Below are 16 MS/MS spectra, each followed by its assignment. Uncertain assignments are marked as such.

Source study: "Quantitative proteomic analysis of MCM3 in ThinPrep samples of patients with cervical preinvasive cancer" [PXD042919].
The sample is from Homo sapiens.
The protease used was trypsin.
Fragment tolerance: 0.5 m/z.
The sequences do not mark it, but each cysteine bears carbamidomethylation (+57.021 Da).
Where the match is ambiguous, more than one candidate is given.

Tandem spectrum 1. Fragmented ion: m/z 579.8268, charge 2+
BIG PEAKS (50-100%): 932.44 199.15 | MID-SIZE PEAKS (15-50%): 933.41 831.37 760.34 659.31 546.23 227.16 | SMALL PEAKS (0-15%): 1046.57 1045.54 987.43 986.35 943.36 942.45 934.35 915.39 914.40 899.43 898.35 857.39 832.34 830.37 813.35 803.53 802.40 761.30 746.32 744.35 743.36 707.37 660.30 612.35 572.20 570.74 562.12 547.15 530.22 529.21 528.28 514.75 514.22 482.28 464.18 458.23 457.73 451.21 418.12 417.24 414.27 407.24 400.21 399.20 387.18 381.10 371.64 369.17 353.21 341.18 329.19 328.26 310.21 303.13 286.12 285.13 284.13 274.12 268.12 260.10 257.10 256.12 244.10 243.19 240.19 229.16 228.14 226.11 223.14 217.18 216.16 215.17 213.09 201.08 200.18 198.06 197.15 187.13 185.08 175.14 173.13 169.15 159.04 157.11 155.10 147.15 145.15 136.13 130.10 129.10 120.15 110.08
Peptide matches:
#1 ILTATIENNR[+14.0157] (confidence 0.45)
Measured neutral mass: 1157.639 Da
Matched peaks:
a2	199.15
b2	227.16
y2-NH3	286.12
y2	303.13
b3-H2O	310.21
b3	328.26
b4-H2O or y6(2+)	381.10
y3-NH3	400.21
y3	417.24
y3 M+1	418.12
y8-H2O(2+)	457.73
b5-H2O	482.28
y4	546.23
y4 M+1	547.15
p-H2O(2+)	570.74
y5	659.31
y5 M+1	660.30
y6-NH3	743.36
y6	760.34
y6 M+1	761.30
y7-H2O	813.35
y7	831.37
y7 M+1	832.34
y8-H2O	914.40
y8	932.44
y8 M+1	933.41
y9	1045.54
y9 M+1	1046.57

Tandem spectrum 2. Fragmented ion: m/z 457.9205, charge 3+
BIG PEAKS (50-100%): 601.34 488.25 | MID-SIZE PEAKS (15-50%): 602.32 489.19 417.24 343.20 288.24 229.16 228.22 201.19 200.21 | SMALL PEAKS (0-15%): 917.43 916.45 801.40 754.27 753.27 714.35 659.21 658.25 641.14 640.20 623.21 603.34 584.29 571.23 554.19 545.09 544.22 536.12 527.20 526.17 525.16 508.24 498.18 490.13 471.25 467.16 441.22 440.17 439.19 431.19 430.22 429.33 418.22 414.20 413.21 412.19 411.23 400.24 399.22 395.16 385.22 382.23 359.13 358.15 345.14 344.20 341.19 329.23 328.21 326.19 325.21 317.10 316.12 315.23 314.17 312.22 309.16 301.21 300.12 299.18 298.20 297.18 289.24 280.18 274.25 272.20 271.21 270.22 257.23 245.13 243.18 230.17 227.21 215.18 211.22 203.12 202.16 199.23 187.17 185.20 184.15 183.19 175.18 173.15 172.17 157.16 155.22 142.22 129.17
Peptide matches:
#1 NLDLDSIIAE[+14.0157]VR (confidence 0.85)
#2 NLDLDSIIAEVR[+14.0157] (confidence 0.05)
Mods: methylation on E10
Elemental formula: C59H102N16O21
Precursor mass error: -0.6 ppm
Intensity explained: 49%
Measured neutral mass: 1370.740 Da
Matched peaks for the first candidate:
y1	175.18
a2	200.21
b2	228.22
y2	274.25
b3	343.20
y3	417.24
y3 M+1	418.22
y4	488.25
y4 M+1	489.19
b5	571.23
y5	601.34
y5 M+1	602.32
b6-H2O	640.20
b6	658.25
b6 M+1	659.21
y6	714.35
y7	801.40
y8	916.45
y8 M+1	917.43

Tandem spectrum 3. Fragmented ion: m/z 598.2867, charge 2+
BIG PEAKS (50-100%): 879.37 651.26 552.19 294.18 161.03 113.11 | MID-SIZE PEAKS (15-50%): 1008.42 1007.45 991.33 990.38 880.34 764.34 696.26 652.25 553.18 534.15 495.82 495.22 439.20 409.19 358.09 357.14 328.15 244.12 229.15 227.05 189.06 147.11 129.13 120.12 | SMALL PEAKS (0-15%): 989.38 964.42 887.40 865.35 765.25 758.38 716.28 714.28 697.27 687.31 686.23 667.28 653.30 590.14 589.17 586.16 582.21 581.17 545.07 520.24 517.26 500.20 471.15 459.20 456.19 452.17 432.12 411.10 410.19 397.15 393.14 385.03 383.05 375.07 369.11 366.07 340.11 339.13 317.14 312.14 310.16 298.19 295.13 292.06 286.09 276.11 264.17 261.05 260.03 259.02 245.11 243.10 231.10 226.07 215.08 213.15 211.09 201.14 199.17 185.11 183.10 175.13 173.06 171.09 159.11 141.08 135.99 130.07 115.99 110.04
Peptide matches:
#1 GMQDLVE[+14.0157]DFK (confidence 0.90)
Mods: methylation on E7
Elemental formula: C52H82N12O18S
Precursor mass error: -0.2 ppm
Intensity explained: 50%
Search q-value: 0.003
Source protein: Keratin, type II cytoskeletal 6A (KRT6A, P02538)
Measured neutral mass: 1194.559 Da
Matched peaks:
F immonium	120.12
y1-H2O	129.13
y1	147.11
a2	161.03
b2-H2O	171.09
b2	189.06
y2-H2O	276.11
y2	294.18
b3	317.14
y3	409.19
y3 M+1	410.19
b4	432.12
a5	517.26
b5	545.07
y4	552.19
y4 M+1	553.18
y5	651.26
y5 M+1	652.25
y6	764.34
y6 M+1	765.25
y7	879.37
y7 M+1	880.34
y8-NH3	990.38
y8-NH3 M+1	991.33
y8	1007.45
y8 M+1	1008.42

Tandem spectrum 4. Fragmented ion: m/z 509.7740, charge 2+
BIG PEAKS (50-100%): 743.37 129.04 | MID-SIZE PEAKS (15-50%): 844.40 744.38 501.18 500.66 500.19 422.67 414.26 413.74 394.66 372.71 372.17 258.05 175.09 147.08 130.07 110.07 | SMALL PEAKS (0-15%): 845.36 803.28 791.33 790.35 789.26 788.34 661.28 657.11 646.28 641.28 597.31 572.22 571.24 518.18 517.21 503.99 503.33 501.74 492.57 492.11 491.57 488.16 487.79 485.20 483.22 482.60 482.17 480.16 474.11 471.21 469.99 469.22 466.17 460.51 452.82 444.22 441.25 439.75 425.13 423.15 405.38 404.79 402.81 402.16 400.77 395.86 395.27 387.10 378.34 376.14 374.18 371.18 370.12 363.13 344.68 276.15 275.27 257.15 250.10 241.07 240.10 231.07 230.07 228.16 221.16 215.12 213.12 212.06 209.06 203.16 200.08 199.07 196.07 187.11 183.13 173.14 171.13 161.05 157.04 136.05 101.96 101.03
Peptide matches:
#1 SSTPE[+14.0157]EVKK (confidence 0.55)
#2 SSTPEE[+14.0157]VKK (confidence 0.35)
Source protein: Cofilin-1 (CFL1, P23528)
Measured neutral mass: 1017.533 Da
Matched peaks for the first candidate:
y1-H2O	129.04
y1 or a2	147.08
b2-H2O	157.04
b2	175.09
y2-H2O	257.15
b3-H2O	258.05
y2	275.27
y6(2+)	372.17
y3	374.18
y7-H2O(2+)	413.74
y7(2+)	422.67
y4-H2O	485.20
p-H2O(2+)	500.66
y4	503.33
y5	646.28
y6	743.37
y7	844.40
y7 M+1	845.36

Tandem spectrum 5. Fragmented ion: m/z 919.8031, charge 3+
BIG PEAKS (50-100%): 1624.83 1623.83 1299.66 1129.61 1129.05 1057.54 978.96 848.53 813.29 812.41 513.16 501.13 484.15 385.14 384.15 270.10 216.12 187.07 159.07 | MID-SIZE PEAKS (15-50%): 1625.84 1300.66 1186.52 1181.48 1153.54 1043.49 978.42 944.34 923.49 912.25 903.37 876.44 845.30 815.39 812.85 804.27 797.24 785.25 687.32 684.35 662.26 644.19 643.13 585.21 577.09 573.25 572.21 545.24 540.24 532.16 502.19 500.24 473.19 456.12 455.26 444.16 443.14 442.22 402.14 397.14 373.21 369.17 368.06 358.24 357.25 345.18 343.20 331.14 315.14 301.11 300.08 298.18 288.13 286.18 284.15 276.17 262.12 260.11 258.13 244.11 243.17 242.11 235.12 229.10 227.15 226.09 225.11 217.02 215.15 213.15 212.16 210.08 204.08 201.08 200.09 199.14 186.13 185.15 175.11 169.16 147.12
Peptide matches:
#1 DATNVGDEGGFAPNILENKE[+14.0157]GLELLK (confidence 0.65)
#2 DATNVGDEGGFAPNILENKEGLE[+14.0157]LLK (confidence 0.20)
Measured neutral mass: 2756.387 Da
Matched peaks for the first candidate:
y1	147.12
a2	159.07
b2 or y3(2+)	187.07
y2-H2O	242.11
y2	260.11
b3	288.13
y3	373.21
b4	402.14
b5	501.13
y14(2+)	812.41
y7	815.39
y18(2+)	978.96
b20(2+) or y19(2+)	1043.49
y9	1057.54
y10	1186.52
y11	1299.66
y11 M+1	1300.66
y14	1623.83
y14 M+1	1624.83

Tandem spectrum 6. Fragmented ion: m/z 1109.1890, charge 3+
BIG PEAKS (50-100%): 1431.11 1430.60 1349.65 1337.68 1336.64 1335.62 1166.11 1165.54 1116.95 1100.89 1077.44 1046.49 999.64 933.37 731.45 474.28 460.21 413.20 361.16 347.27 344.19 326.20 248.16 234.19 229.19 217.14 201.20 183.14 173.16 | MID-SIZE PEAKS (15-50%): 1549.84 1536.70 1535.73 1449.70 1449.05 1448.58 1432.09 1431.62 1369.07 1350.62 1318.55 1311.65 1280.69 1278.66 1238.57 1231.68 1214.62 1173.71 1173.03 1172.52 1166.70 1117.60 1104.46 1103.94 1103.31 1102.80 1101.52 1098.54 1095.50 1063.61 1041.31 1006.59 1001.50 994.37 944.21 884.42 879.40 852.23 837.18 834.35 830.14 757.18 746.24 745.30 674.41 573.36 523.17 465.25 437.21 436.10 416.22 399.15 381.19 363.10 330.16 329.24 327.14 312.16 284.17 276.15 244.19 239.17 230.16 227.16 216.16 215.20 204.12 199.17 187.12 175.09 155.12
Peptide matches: unidentified
Measured neutral mass: 3324.545 Da

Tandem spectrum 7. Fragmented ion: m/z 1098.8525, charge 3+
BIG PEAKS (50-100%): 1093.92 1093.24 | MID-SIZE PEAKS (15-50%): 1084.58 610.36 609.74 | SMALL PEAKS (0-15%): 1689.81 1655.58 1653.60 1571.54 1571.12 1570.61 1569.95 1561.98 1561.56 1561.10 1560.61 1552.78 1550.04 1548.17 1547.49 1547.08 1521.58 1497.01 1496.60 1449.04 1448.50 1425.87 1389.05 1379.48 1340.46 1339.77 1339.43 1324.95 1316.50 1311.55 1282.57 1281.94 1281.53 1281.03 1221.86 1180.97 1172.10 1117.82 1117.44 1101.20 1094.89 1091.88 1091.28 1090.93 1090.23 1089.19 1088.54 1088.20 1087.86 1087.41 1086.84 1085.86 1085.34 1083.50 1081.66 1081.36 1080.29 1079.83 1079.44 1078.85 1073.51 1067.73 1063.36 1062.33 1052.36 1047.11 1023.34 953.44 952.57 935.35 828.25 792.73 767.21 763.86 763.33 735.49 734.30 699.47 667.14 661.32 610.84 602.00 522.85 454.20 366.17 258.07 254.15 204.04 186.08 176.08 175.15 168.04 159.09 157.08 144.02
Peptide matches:
#1 RPGVQTQGQATGSAWVSSYDRQAESQSQER (confidence 0.99)
Mods: none
Elemental formula: C135H212N46O51
Precursor mass error: -1.6 ppm
Intensity explained: 30%
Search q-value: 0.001
Source protein: Cornulin (CRNN, Q9UBG3)
Measured neutral mass: 3293.536 Da
Matched peaks:
y1-H2O	157.08
W immonium	159.09
y1	175.15
b2	254.15
y10(2+)	609.74
y6	734.30
y6 M+1	735.49
b15(2+)	763.33
b9	952.57
b9 M+1	953.44
p-H2O(3+)	1093.24
b14	1339.77
y29(2+)	1569.95

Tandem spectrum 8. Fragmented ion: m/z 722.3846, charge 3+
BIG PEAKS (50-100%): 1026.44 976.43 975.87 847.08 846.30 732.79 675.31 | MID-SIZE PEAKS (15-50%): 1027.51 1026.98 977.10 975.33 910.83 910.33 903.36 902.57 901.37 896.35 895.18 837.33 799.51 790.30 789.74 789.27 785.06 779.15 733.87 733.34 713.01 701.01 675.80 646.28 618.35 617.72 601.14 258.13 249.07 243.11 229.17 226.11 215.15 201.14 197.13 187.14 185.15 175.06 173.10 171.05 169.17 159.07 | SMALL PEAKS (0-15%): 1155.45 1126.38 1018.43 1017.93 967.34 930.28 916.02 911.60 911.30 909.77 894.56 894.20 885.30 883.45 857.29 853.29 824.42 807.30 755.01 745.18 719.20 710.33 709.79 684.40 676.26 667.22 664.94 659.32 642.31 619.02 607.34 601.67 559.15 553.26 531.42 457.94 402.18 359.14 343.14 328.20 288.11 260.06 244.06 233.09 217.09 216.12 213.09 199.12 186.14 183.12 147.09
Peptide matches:
#1 ITMQNLN[+0.9840]DRLASYLEKVR (confidence 0.85)
#2 ITMQN[+0.9840]LNDRLASYLEKVR (confidence 0.05)
Mods: deamidation on N7
Elemental formula: C93H157N27O30S
Precursor mass error: +0.4 ppm
Intensity explained: 30%
Source protein: Keratin, type I cytoskeletal 13 (KRT13, P13646)
Measured neutral mass: 2164.132 Da
Matched peaks for the first candidate:
y1	175.06
a2	187.14
b2-H2O	197.13
b2	215.15
b3-H2O	328.20
y3	402.18
y4	531.42
b10(2+)	601.14
y11(2+)	675.31
y12(2+)	732.79
y13(2+)	789.74
y6	807.30
y14(2+)	846.30
y7	894.56
y15(2+)	910.83
y16(2+)	976.43
y17(2+)	1026.44

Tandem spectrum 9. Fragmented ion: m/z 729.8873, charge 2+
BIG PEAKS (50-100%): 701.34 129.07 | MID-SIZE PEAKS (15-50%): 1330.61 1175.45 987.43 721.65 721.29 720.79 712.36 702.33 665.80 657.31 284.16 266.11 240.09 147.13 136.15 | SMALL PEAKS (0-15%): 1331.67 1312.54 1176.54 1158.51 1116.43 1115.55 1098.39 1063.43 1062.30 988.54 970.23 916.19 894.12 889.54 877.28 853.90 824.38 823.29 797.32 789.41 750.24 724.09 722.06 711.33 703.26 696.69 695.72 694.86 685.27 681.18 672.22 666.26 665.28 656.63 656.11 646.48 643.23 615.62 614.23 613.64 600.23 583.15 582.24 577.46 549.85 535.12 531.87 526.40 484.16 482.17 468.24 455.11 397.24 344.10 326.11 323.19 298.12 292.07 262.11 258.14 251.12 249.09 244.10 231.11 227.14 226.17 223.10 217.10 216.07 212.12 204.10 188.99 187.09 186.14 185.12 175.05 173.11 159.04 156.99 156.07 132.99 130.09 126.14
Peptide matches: not identified
Measured neutral mass: 1457.760 Da

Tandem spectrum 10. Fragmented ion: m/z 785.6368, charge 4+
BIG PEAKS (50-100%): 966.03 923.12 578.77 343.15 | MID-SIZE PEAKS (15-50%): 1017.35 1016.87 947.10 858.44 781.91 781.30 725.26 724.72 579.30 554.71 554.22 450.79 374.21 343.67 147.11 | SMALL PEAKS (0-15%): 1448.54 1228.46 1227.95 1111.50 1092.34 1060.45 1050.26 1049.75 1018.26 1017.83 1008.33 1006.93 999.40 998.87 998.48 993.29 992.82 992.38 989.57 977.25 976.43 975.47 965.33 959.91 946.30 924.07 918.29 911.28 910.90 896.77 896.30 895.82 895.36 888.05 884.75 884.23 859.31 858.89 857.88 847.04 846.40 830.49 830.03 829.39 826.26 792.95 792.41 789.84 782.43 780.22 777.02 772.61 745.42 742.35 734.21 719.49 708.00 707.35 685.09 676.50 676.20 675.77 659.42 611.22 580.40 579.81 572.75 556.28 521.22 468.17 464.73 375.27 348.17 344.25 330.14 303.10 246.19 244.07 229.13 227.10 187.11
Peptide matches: unknown
Measured neutral mass: 3138.518 Da

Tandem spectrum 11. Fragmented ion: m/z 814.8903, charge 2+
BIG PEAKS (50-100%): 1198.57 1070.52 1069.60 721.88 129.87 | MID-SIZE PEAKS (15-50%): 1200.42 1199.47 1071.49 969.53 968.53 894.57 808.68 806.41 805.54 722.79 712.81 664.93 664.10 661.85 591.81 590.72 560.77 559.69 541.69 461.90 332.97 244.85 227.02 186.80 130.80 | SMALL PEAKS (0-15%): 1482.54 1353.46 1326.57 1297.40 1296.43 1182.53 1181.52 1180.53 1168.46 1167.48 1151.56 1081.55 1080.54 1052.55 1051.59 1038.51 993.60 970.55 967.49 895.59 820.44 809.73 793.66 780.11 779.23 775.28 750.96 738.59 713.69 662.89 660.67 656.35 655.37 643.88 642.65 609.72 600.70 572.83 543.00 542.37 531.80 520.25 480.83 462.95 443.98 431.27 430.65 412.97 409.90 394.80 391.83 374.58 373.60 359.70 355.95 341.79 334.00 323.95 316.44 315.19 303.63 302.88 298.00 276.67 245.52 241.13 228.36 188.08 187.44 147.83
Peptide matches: unknown
Measured neutral mass: 1627.766 Da

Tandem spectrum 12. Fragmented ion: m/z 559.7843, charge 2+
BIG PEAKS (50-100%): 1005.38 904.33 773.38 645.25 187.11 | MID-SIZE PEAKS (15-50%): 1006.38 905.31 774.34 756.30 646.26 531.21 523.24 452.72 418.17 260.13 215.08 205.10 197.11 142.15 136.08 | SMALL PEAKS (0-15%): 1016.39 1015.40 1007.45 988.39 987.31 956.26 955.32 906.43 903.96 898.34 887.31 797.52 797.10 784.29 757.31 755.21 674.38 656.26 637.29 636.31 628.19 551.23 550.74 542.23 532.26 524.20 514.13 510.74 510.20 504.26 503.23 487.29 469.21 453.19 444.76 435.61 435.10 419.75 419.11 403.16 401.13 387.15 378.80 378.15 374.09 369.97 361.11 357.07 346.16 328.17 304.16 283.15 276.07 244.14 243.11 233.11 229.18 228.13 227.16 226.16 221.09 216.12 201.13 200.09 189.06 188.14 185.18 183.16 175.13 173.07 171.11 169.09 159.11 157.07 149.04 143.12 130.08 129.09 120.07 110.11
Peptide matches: none found
Measured neutral mass: 1117.554 Da

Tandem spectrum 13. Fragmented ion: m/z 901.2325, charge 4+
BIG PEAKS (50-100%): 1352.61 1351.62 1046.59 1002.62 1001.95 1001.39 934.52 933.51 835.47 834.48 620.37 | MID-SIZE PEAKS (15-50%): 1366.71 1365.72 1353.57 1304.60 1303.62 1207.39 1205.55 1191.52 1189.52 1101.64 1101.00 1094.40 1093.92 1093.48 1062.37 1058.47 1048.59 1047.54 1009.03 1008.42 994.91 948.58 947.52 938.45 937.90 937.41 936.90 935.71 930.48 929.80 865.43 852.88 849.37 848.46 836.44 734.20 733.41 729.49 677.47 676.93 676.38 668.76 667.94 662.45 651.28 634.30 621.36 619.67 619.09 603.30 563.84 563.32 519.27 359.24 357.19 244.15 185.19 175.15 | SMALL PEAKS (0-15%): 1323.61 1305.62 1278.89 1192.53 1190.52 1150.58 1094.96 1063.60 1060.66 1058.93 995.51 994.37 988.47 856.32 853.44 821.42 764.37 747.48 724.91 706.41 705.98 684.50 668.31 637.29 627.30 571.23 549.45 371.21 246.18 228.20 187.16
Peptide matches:
#1 SGNTFRPEVHLLPPPSEE[+14.0157]LALNE[+14.0157]LVTLTCLAR (confidence 0.70)
#2 SGNTFRPEVHLLPPPSE[+14.0157]ELALNE[+14.0157]LVTLTCLAR (confidence 0.15)
Measured neutral mass: 3600.901 Da
Matched peaks for the first candidate:
y1	175.15
y2	246.18
y3	359.24
y4	519.27
b10(2+)	563.32
y5-NH3	603.30
y5	620.37
y5 M+1	621.36
b12(2+)	676.38
b13(2+)	724.91
y6	733.41
y7	834.48
y7 M+1	835.47
b16(2+)	865.43
y8	933.51
y8 M+1	934.52
b9	988.47
b18(2+)	1001.95
y9	1046.59
y9 M+1	1047.54
b20(2+)	1093.48
b21(2+)	1150.58
y10	1189.52
y10 M+1	1190.52
b22(2+)	1207.39
b23(2+)	1278.89
y11	1303.62
y11 M+1	1304.60
b12	1351.62
b12 M+1	1352.61

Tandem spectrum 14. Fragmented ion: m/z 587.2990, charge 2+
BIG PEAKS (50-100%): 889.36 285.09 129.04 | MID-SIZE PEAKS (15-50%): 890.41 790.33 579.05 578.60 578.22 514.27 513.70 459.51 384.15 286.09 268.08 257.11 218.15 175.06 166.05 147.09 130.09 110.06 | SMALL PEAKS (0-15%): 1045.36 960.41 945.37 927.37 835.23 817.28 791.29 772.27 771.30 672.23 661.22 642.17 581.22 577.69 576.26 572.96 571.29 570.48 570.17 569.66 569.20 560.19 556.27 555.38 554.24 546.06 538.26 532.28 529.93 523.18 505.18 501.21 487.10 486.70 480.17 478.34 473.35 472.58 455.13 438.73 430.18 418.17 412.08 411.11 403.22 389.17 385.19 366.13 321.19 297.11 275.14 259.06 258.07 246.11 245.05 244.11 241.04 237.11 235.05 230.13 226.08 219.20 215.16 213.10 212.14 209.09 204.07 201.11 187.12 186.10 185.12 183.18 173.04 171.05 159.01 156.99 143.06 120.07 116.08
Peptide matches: no peptide assigned
Measured neutral mass: 1172.583 Da

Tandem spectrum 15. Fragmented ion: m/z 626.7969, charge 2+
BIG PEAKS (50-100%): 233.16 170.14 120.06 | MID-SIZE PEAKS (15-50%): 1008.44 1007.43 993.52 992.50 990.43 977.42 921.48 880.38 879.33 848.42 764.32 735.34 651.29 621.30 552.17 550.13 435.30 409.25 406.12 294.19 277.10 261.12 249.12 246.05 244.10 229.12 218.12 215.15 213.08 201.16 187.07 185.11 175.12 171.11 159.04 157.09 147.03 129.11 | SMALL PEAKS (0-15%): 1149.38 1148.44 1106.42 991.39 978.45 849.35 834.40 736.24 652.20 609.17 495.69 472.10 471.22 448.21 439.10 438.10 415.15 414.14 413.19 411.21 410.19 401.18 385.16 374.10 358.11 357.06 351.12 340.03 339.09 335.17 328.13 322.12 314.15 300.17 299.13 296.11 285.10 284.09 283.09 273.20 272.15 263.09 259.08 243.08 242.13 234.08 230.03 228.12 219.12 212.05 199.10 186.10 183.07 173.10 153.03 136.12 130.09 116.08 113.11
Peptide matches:
#1 NMQDLVE[+14.0157]DFK (confidence 0.80)
#2 NMQDLVED[+14.0157]FK (confidence 0.10)
Source protein: Keratin, type II cytoskeletal 5 (KRT5, P13647)
Measured neutral mass: 1251.579 Da
Matched peaks for the first candidate:
F immonium	120.06
y1-H2O	129.11
y1	147.03
a2	218.12
b2-H2O	228.12
b2	246.05
y2-NH3	277.10
y2	294.19
b3-NH3	357.06
b3	374.10
y3	409.25
b4-NH3	472.10
y4	552.17
y5	651.29
y5 M+1	652.20
y6	764.32
y7	879.33
y7 M+1	880.38
y8-NH3	990.43
y8-NH3 M+1	991.39
y8	1007.43
y8 M+1	1008.44
b9	1106.42

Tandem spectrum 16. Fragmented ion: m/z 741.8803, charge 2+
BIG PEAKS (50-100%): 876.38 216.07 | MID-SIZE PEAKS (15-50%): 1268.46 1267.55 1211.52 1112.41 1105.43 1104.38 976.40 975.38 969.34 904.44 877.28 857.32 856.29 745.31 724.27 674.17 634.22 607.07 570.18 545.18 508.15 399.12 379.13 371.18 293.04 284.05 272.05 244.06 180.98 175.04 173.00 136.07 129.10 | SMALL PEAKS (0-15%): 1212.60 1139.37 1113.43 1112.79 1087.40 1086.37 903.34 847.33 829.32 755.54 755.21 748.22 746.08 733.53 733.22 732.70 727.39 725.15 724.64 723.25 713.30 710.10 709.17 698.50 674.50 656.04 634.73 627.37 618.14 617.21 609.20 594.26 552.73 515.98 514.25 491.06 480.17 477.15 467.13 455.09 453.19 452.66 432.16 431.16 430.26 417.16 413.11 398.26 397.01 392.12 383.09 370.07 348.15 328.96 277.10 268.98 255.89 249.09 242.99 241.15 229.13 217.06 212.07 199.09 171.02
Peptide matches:
#1 DGVVE[+14.0157]ITGKHEER (confidence 0.40)
Measured neutral mass: 1481.746 Da
Matched peaks:
b2	173.00
y1	175.04
a3	244.06
b3	272.05
b4	371.18
b5	514.25
y4	570.18
b6-H2O	609.20
p-H2O(2+)	732.70
y6	755.21
y7	856.29
y8	969.34
y9	1112.41
y10	1211.52
y10 M+1	1212.60